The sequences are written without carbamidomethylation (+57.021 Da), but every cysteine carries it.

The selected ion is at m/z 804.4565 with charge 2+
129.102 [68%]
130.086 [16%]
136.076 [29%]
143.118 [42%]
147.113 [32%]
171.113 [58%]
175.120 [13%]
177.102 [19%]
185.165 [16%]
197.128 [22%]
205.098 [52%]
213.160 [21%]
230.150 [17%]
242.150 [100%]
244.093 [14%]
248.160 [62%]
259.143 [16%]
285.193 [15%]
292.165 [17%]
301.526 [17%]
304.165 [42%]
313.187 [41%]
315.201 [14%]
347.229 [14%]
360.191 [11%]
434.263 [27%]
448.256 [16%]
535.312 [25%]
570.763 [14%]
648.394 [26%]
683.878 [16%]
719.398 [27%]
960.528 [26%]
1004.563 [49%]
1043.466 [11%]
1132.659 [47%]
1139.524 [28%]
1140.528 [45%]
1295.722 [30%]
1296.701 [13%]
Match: GLAAYKDQILTSVTK
Est. probability: 99%
Modifications: none
Bond coverage: 12 of 14
Neutral mass: 1606.898 Da
Fragment assignments: y1 147.113, y2 248.160, y3 347.229, y4 434.263, y5 535.312, y6 648.394, y9 1004.563, y10 1132.659, y11 1295.722, y12++ 683.878, y13++ 719.398, b2 171.113, b3 242.150, b4 313.187, b7++ 360.191, y1-H2O 129.102, y1-NH3 130.086, y2-H2O 230.150, a2 143.118, a4 285.193, internal DQ 244.093, internal YK 292.165, imm Y 136.076

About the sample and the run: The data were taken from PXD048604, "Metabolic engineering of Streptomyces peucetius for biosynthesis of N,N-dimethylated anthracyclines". The sample is from Streptomyces peucetius subsp. caesius. The digest was prepared with trypsin. Fragmentation was carried out by HCD, with Q Exactive HF as the instrument.